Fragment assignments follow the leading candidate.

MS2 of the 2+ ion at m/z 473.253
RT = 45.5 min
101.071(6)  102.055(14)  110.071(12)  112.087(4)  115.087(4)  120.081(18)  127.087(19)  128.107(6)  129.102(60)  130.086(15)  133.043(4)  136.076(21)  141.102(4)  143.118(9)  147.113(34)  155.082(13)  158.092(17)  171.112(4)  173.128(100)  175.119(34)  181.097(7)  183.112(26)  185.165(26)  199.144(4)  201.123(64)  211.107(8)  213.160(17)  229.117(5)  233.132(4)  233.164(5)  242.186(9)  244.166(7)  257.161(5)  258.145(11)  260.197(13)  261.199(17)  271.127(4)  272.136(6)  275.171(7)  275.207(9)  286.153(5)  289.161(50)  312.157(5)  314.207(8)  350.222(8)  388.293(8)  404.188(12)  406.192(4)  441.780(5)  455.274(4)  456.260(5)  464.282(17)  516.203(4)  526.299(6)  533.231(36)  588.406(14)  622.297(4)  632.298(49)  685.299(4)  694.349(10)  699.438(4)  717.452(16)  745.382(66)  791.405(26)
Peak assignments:
Imm-E	102.055
Imm-R-NH3	112.087
y1-NH3	158.092
a2	173.128
y1	175.119
b2-H2O	183.112
internal-IV-CO	185.165
b2	201.123
internal-VE-H2O	211.107
internal-IV	213.160
internal-VE	229.117
y2-NH3	272.136
y2	289.161
b3	314.207
y3	404.188
y4-NH3	516.203
y4	533.231
y5	632.298
y6	745.382
Best hit: SIIVEDNR
Confidence: 99%
Calculated monoisotopic mass: 944.4927 Da
Intensity explained: 54%
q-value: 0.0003
Protein: Mitochondrial import inner membrane translocase subunit Tim21 (Timm21, Q8CCM6)
Species: Mus musculus
Measured neutral mass: 944.491 Da

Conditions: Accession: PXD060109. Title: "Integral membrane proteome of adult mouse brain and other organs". Biological source: Mus musculus. Sample conditions: genotype: wild type; material: spleen; extract: integral membrane fraction (carbonate-extracted); time: adult. The enzyme used for digestion was trypsin.